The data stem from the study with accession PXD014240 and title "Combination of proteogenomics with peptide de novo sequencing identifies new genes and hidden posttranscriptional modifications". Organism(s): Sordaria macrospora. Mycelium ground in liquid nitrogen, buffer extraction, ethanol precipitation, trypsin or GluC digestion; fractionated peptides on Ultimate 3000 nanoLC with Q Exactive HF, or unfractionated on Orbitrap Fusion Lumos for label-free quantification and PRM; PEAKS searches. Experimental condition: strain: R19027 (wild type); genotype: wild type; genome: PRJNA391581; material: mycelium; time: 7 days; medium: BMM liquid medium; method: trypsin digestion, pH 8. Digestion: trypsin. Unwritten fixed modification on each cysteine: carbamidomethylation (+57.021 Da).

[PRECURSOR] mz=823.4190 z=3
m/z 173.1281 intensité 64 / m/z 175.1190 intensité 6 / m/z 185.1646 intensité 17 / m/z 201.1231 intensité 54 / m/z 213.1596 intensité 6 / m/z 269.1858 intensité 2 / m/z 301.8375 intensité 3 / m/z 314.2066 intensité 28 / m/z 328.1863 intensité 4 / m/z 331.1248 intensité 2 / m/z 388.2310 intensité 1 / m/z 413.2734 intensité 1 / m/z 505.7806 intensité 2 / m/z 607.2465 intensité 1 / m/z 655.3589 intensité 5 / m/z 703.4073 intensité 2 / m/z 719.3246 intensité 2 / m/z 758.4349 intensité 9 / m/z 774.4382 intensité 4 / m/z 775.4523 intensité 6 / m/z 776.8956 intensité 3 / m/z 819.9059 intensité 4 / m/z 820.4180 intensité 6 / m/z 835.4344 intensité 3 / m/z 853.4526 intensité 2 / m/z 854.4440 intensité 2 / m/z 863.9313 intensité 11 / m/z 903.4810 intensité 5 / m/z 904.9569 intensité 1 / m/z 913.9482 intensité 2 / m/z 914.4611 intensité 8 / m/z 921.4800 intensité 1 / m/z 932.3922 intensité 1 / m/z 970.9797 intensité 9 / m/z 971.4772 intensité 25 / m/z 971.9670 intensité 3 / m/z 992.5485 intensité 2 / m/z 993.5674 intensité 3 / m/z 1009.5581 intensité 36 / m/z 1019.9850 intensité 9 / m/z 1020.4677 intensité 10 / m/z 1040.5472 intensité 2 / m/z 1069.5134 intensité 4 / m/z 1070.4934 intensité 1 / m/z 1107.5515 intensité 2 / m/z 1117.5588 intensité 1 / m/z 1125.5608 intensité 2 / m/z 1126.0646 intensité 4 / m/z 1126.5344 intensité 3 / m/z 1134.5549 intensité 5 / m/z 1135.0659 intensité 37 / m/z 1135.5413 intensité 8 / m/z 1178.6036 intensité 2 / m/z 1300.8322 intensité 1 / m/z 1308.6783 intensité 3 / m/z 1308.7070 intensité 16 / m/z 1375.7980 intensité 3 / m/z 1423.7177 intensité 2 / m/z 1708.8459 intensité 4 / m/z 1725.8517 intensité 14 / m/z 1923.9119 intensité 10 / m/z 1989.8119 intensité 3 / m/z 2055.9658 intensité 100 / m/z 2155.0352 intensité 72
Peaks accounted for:
- y1 +R, 175.12
- y6, 775.45
- y6²⁺, 388.23
- y8 +AY, 1009.56
- y11 +IAD, 1308.71
- y12 +D, 1423.72
- y14²⁺ +SQ, 819.91
- y15 +S, 1725.85
- y16²⁺ +T, 913.95
- y17²⁺ +N, 970.98
- y18 +D, 2055.97
- y19 +V, 2155.04
- y20²⁺ +L, 1134.55
- b2 +TV, 201.12
- b3 +L, 314.21
- b4 +V, 413.27
- y6-NH3, 758.43
- y7-NH3, 921.48
- y8-NH3, 992.55
- y9-NH3, 1107.55
- y10-NH3, 1178.60
- y15-NH3, 1708.85
- y16-H2O²⁺, 904.96
- y17-NH3, 1923.91
- y18-NH3²⁺, 1019.99
- y19-NH3²⁺, 1069.51
- y20-H2O²⁺, 1125.56
- y20-NH3²⁺, 1126.06
- a2, 173.13
- int VL-CO, 185.16
- int VL, 213.16
- int LVD, 328.19
- int DNT, 331.12
Call: TVLVDNTSSQDIADAYPSFLRR
Estimated probability: 0.99
Competing matches: nothing close
PTMs: none | Calculated monoisotopic mass: 2467.2343 Da | Error: +0.3 ppm | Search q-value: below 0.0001 | Protein's organism: Sordaria macrospora